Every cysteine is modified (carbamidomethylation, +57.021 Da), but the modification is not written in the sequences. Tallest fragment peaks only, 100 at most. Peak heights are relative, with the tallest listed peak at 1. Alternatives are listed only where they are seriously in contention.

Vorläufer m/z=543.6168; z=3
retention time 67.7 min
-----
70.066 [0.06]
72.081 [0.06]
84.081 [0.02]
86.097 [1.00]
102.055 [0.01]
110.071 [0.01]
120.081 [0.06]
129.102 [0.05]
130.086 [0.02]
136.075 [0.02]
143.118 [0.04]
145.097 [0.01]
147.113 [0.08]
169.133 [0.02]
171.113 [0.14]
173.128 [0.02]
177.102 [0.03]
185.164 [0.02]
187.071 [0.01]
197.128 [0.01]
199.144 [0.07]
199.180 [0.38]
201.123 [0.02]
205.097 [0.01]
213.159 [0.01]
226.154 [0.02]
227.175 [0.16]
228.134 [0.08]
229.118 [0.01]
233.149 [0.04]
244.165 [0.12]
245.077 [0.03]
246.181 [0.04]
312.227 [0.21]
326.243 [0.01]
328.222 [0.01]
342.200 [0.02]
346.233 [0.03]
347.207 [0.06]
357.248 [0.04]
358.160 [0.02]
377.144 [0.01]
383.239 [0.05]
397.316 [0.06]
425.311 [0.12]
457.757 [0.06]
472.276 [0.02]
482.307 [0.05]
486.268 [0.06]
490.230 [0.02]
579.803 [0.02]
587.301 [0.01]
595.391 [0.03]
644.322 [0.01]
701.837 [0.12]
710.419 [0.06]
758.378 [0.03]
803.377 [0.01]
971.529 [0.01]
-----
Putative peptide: LLDELNKSQ[Deamidated]DDLPK 0.90 or LLDELN[Deamidated]KSQDDLPK 0.10
Positional isomers that this scan does not fully resolve.
Modifications: deamidation on Q9 | Calculated monoisotopic mass: 1627.8305 Da | Error: -1.2 ppm | Backbone bonds with an ion: 10 of 13 | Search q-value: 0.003 | Source protein: Transaldolase (CNAG_01984, J9VV89) | Organism: Cryptococcus neoformans | Stretches of unproven order: L5-K7, S8-Q9
Assignments for the first candidate: y1 = 147.113, y2 = 244.165, y3 = 357.248, y4 = 472.276, y5 = 587.301, y7 = 803.377, y10^2 = 579.803, y11^2 = 644.322, y12^2 = 701.837, y13^2 = 758.378, b2 = 227.175, b3 = 342.200, y1-H2O = 129.102, y1-NH3 = 130.086, y2-H2O = 226.154, a2 = 199.180, int(LD-CO) = 201.123, int(LN) = 228.134, int(LD) = 229.118, int(DE) = 245.077, int(LDE) = 358.160, immonium P = 70.066, immonium K-NH3 = 84.081, immonium L/I = 86.097, immonium E = 102.055

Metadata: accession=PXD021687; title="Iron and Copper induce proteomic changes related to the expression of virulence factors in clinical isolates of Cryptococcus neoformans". The sample under study is from Cryptococcus neoformans VNI. The sample: strain: clinical isolate 2807 (VNI); material: cytoplasmic protein extract of yeast cells; medium: minimal medium. The digesting enzyme was trypsin. Which instrument? Q Exactive HF.